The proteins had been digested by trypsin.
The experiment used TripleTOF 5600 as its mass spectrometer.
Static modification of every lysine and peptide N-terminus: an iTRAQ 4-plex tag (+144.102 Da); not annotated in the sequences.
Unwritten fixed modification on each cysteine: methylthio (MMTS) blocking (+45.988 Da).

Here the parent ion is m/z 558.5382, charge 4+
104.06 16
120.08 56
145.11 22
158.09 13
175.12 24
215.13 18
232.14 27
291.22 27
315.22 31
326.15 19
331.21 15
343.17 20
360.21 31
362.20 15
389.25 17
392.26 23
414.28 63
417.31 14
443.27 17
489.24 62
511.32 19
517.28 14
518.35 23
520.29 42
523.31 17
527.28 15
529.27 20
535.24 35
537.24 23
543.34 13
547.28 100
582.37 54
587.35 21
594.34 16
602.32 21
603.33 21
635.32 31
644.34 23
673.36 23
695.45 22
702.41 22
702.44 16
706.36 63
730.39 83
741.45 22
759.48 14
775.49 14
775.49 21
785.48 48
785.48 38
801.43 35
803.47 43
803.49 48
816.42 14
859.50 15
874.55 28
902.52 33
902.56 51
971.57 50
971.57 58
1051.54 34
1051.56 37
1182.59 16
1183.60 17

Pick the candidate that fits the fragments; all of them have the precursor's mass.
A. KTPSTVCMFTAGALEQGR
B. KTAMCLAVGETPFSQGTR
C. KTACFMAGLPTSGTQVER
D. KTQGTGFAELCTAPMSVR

Candidate A. Number of matched b and y ions: 14 for A, 4 for B, 3 for C and 3 for D.

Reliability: 99%
Ions assigned: y1 at 175.12; y2 at 232.14; y4 at 489.24; y5 at 602.32; y6 at 673.36; y7 at 730.39; y8 at 801.43; b1 at 417.31; b2 at 518.35; b4 at 702.44; b5 at 803.49; b6 at 902.56; b7 at 1051.54; b8 at 1182.59; y1-NH3 at 158.09; y3-NH3 at 343.17; b5-H2O at 785.48; b6-NH3 2+ at 443.27; b7-H2O 2+ at 517.28; a5 at 775.49; immonium M at 104.06; immonium F at 120.08; intact tag at 145.11